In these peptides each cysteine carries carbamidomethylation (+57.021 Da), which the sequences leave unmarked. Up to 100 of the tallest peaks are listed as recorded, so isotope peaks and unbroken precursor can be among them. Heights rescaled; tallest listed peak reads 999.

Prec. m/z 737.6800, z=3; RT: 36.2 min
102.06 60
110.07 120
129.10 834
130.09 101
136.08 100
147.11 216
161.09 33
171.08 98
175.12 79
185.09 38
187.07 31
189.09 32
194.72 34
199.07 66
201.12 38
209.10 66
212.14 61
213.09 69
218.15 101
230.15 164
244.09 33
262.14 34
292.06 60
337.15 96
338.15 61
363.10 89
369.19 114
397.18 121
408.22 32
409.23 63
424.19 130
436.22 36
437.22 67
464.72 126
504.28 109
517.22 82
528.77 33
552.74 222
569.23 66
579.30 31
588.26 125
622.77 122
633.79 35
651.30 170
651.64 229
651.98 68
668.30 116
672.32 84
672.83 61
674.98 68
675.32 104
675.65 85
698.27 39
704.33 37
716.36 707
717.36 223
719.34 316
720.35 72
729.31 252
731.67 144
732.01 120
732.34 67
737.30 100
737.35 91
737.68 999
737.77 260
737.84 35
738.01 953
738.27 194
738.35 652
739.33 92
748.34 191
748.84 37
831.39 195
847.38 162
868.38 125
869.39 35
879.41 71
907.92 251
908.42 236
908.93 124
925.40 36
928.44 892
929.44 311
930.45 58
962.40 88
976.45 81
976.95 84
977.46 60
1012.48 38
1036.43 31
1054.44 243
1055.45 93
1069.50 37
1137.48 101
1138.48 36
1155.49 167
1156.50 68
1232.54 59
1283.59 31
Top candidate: TSAHGN[Deamidated]VAEGETKPDPDVTER
Probability correct: 90%
Elemental formula: C90H143N27O38
Mass error: +4.3 ppm
Share of listed intensity explained: 69%
Bond coverage: 16 of 20
From protein: Hemopexin (HPX, P02790)
Organism: Homo sapiens
Order not fixed by the main ion series: T1-S2, P16-D17, V18-E20
Peak labels:
175.12 → y1
504.28 → y4
716.36 → y6
831.39 → y7
928.44 → y8
464.72 → y8++
528.77 → y9++
579.30 → y10++
672.32 → y12++
879.41 → y16++
907.92 → y17++
976.45 → y18++
651.30 → y18+++
674.98 → y19+++
189.09 → b2
397.18 → b4
569.23 → b6
668.30 → b7
739.33 → b8
868.38 → b9
925.40 → b10
1054.44 → b11
1155.49 → b12
1283.59 → b13
748.34 → b15++
171.08 → b2-H2O
1036.43 → b11-H2O
1137.48 → b12-H2O
633.79 → b13-NH3++
161.09 → a2
369.19 → a4
731.67 → parent-H2O+++
737.68 → parent+++
185.09 → int PD-CO
187.07 → int EG
201.12 → int VT
209.10 → int AH
212.14 → int TK-H2O
213.09 → int PD
230.15 → int TK
102.06 → imm E
110.07 → imm H
651.64 → y18+++ M+1
651.98 → y18+++ M+2
672.83 → y12++ M+1
675.32 → y19+++ M+1
675.65 → y19+++ M+2
717.36 → y6 M+1
732.01 → parent-H2O+++ M+1
732.34 → parent-H2O+++ M+2
738.01 → parent+++ M+1
738.35 → parent+++ M+2
748.84 → b15++ M+1
908.42 → y17++ M+1
908.93 → y17++ M+2
929.44 → y8 M+1
930.45 → y8 M+2
976.95 → y18++ M+1
977.46 → y18++ M+2
1055.45 → b11 M+1
1138.48 → b12-H2O M+1
1156.50 → b12 M+1

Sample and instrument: The biological source of the sample is Homo sapiens. Frag. method: HCD.